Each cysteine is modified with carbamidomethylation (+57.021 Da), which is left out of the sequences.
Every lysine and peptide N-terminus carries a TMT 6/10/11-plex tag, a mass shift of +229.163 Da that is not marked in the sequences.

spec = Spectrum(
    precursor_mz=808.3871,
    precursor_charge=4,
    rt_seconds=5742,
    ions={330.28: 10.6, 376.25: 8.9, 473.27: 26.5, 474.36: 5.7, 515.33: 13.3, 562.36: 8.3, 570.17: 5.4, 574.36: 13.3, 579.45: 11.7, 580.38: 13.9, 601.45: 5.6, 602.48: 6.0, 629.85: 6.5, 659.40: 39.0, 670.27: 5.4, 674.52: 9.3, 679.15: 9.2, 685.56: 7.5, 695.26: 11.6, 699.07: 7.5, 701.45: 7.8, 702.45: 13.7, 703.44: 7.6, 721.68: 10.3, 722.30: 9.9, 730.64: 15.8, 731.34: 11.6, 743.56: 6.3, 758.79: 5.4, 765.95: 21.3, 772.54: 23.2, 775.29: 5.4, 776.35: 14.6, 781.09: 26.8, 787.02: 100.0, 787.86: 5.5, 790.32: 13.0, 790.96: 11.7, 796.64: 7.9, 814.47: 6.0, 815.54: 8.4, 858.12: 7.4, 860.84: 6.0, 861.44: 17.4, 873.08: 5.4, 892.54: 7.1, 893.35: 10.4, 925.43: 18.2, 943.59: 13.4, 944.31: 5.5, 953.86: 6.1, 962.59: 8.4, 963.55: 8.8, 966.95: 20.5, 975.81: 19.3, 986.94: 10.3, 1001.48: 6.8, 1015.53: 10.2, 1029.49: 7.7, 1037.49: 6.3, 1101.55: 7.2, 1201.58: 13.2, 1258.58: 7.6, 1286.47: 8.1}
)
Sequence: SGAQQLEEEGPMEEEEAQPMAAPEGK
Chance of being right: 0.99
Modified residues: only the fixed ones
Formula: C129[13C]8H218N32[15N]2O51S2
Monoisotopic mass: 3229.5161 Da
Mass error: +1.0 ppm
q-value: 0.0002
Measured neutral mass: 3229.519 Da
Fragment matches:
330.28  y4^2
376.25  y1
515.33  y8^2
562.36  y3
579.45  y9^2
659.40  y4
701.45  b5
730.64  y5
814.47  b6
943.59  b7
986.94  y16^2
1015.53  y17^2
1029.49  y8
1037.49  b17^2
1101.55  b18^2
1201.58  b9
1258.58  b10
1286.47  b22^2

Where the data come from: Taxon: Homo sapiens. Recorded for this sample: run type: fraction series; strain: Jurkat; material: cells; health: T-cell acute lymphoblastic leukemia cell line; time: 4 hours; tmt channels: vehicle (DMSO) x3, ALV1 1 µM, ALV2 1 µM; fraction: 1. Digested with trypsin. The instrument was Orbitrap Fusion Lumos, and the fragmentation method was CID. Fragment masses are of low resolution, good to about 0.5 m/z.